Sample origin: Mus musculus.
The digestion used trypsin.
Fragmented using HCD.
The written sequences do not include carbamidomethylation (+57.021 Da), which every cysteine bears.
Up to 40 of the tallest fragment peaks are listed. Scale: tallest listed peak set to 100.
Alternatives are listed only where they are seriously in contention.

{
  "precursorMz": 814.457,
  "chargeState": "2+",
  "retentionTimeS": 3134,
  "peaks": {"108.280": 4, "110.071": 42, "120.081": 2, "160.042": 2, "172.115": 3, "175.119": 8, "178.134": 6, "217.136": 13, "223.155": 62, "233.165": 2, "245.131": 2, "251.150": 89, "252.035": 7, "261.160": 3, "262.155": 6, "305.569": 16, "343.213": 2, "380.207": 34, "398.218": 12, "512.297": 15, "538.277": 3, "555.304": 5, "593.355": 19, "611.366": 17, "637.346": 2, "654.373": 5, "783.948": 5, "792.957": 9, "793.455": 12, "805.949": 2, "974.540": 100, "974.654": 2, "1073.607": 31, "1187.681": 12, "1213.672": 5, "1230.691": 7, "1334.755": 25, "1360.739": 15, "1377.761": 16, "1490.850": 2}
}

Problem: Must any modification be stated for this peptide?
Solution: Yes. Modification entry: citrullination on R4.

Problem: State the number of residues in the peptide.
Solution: 13 residues in total.

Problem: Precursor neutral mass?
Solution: It comes to 1626.899 Da, via (m/z − 1.00728) × 2.

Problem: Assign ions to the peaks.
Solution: 175.12 = y1 | 974.54 = y8 | 1073.61 = y9 | 1230.69 = y10 | 1377.76 = y11 | 1490.85 = y12 | 251.15 = b2 | 398.22 = b3 | 555.30 = b4 | 654.37 = b5 | 1213.67 = y10-NH3 | 1360.74 = y11-NH3 | 380.21 = b3-H2O | 538.28 = b4-NH3 | 637.35 = b5-NH3 | 223.16 = a2 | 805.95 = precursor-NH3++ | 233.17 = int(LF-CO) | 261.16 = int(LF) | 110.07 = immonium H | 120.08 = immonium F

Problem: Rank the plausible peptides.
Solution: HLFR[+0.9840]VPNYQALLR
Match confidence: fairly high, 90%
Other possibilities: none

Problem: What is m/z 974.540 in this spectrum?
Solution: At m/z 974.540: y8, corresponding to the last 8 residues (PNYQALLR), charge 1+.

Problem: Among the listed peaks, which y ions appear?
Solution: y1, y8, y9, y10, y11 and y12.

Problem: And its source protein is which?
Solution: Collagen alpha-1(VI) chain (Col6a1, Q04857), residues 999 to 1011.